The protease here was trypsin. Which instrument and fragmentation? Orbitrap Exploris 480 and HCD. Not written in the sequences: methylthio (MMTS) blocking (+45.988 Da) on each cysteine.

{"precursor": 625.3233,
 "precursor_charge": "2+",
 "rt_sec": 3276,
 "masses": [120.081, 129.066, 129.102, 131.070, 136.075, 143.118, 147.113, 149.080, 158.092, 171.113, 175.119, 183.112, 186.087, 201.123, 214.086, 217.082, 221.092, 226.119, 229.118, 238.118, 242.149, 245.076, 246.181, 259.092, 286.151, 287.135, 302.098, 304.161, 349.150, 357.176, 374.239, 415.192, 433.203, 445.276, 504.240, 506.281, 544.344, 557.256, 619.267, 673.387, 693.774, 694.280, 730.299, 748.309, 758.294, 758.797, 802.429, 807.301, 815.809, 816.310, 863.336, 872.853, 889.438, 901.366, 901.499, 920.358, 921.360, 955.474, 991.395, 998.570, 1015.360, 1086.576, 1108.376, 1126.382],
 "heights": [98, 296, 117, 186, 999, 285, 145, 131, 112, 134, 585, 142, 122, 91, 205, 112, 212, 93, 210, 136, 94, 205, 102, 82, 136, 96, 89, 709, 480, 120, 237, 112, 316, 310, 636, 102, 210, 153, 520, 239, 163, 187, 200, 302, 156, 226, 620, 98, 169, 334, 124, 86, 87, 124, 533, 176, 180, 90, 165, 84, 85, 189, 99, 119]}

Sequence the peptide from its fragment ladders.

Precursor record: m/z 625.3233 | charge 2+ | neutral mass 1248.632 Da.

y ions in order from the C-terminus, measured from water plus a proton (19.018):
y1 147.113: +128.095 = K
y2 246.181: +99.068 = V
y 374.239: +128.058 = tentatively Q, or A + G, order unknown
y 445.276: +71.037 = A
y 544.344: +99.068 = V
y 673.387: +129.043 = E
y 802.429: +129.042 = E
y 901.499: +99.070 = V
y 1086.576: +185.077 = tentatively A + N, or G + Q, order unknown
From the final y ion to the whole peptide (MH+): 163.06 = Y

Reading the b ions from the N-terminus, with a proton (1.007) as the start:
b2 221.092: +220.085 = tentatively G + Y, order unknown
b3 349.150: +128.058 = Q

Given the precursor mass, the b ion at 221.092 and the y ion at 1086.576 break bonds that are 57.02 apart: G

Partial sequence: YGQVEEVA<gap 128.058>VK.

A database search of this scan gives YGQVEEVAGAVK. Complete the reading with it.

128.058: GA, 128.059 by calculation
The whole peptide comes to 1248.635 Da, against 1248.632 measured.

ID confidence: 0.99
Ions assigned:
Imm-Y 136.075
y8 802.429
y9 901.499
b3 349.150
y5 445.276
y7 673.387
y4 374.239
b2 221.092
y6 544.344
y11 1086.576
y1 147.113
internal QVE 357.176
y1-H2O 129.102
y2 246.181
y10-H2O++ 506.281